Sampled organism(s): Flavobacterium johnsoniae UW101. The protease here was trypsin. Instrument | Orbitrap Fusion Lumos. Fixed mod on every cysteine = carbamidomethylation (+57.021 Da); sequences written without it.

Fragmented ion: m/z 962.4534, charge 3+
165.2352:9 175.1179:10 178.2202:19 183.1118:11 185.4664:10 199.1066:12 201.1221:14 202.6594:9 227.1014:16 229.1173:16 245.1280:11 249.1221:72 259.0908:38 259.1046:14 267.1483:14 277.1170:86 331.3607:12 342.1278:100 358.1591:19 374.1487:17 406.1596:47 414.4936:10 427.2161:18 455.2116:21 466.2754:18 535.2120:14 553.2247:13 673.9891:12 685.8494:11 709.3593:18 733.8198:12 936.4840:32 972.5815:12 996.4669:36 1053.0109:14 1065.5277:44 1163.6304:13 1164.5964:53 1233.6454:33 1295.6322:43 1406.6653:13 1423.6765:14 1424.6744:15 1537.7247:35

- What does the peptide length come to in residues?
  Its length is 23 residues.

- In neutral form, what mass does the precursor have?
  2884.338 Da, found by subtracting 1.00728 from the m/z and multiplying the difference by 3.

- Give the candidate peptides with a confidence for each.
  1) EFFEEVIPEDINQMVENLNEYRK 0.99

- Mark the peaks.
  466.2754 = y(3), 709.3593 = y(5), 936.4840 = y(7), 1065.5277 = y(8), 1164.5964 = y(9), 1295.6322 = y(10), 1423.6765 = y(11), 1537.7247 = y(12), 996.4669 = y(16) 2+, 1053.0109 = y(17) 2+, 277.1170 = b(2), 553.2247 = b(4), 1406.6653 = y(11)-NH3, 259.1046 = b(2)-H2O, 535.2120 = b(4)-H2O, 249.1221 = a(2), 199.1066 = int(PE-CO), 201.1221 = int(EV-CO), 227.1014 = int(PE), 229.1173 = int(EV), 259.0908 = int(EE), 342.1278 = int(PED), 358.1591 = int(EEV), 374.1487 = int(NQM), 406.1596 = int(FEE), 455.2116 = int(IPED), 1424.6744 = y(11) iso1

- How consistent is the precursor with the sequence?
  theoretical_mz=962.4603; error=-7.1 ppm.

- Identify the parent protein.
  precorrin-2 dehydrogenase (Fjoh_1506, A5FJT8), residues 147 to 169.